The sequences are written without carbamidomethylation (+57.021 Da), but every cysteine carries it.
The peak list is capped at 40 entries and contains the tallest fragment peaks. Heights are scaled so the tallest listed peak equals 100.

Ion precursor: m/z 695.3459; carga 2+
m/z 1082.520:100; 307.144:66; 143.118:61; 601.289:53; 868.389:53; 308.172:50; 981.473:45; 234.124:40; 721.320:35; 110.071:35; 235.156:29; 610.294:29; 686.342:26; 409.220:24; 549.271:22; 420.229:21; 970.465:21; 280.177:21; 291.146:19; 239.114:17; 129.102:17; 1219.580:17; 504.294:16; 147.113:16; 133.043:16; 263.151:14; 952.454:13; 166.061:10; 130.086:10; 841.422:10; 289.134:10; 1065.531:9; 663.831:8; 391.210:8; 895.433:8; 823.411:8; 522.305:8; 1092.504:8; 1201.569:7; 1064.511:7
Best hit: VAHTIFFIFS(ph)K
P(correct): 70%
Peak labels:
m/z 1082.520:100 <y8>; 307.144:66 <unknown>; 143.118:61 <a2>; 601.289:53 <y9-18^2>; 868.389:53 <y6>; 308.172:50 <b3>; 981.473:45 <y7>; 234.124:40 <unknown>; 721.320:35 <y5>; 110.071:35 <Imm-H>; 235.156:29 <unknown>; 610.294:29 <y9^2>; 686.342:26 <precursor-18^2>; 409.220:24 <b4>; 549.271:22 <unknown>; 420.229:21 <unknown>; 970.465:21 <unknown>; 280.177:21 <a3>; 291.146:19 <unknown>; 239.114:17 <internal HT>; 129.102:17 <y1-18>; 1219.580:17 <y9>; 504.294:16 <b5-18>; 147.113:16 <y1>; 133.043:16 <unknown>; 263.151:14 <unknown>; 952.454:13 <unknown>; 166.061:10 <unknown>; 130.086:10 <y1-17>; 841.422:10 <unknown>; 289.134:10 <unknown>; 1065.531:9 <y8-17>; 663.831:8 <unknown>; 391.210:8 <b4-18>; 895.433:8 <unknown>; 823.411:8 <unknown>; 522.305:8 <b5>; 1092.504:8 <unknown>; 1201.569:7 <y9-18>; 1064.511:7 <y8-18>

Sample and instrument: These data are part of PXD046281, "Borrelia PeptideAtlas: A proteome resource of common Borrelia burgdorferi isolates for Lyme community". Sample organism: Borreliella burgdorferi. Cultured spirochetes; membrane proteins enriched by surface biotinylation, total proteome fractionated by high pH reversed-phase chromatography; tryptic digests analysed by LC-MS/MS (Q Exactive and other instruments). Sample conditions: run type: fraction series; strain: B31-5A4; extract: total proteome, high pH reversed-phase fractionation; fraction: fraction 2.